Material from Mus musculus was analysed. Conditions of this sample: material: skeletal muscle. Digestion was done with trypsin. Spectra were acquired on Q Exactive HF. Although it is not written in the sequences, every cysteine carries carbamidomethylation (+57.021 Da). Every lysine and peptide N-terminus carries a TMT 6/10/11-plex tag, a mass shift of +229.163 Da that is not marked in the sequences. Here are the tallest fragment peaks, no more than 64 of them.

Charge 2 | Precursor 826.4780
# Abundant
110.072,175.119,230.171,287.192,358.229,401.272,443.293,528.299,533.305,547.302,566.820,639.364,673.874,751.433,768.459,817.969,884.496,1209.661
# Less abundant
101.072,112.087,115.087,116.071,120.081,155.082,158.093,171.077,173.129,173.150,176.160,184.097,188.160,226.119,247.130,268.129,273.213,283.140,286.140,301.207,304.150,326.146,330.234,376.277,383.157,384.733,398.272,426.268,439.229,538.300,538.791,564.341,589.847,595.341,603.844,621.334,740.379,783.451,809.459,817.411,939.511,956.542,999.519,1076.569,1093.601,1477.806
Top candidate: GRPLDTSHIASIR, 99%
Modifications: only the fixed ones | Monoisotopic mass: 1650.9368 Da | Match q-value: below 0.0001 | Species: Mus musculus | Precursor neutral mass: 1650.941 Da | Order not fixed by the main ion series: P3-L4, S11-I12
Ion assignments: tag ion (230.17) | y1 (175.12) | b8++ (547.30) | y8 (884.50) | H immonium (110.07) | parent-NH3++ (817.97) | b5 (768.46) | y11 (1209.66) | b2 (443.29) | b5-NH3 (751.43) | b10++ (639.36) | b1 (287.19) | b11-H2O++ (673.87) | b9++ (603.84) | y1-NH3 (158.09) | b7-NH3 (939.51) | b8-NH3++ (538.79) | b2-NH3 (426.27) | R-NH3 immonium (112.09) | b7 (956.54) | b8 (1093.60) | y7 (783.45) | internal TSH (326.15) | b8-H2O++ (538.30) | internal TSHI (439.23) | y9 (999.52) | b8-NH3 (1076.57)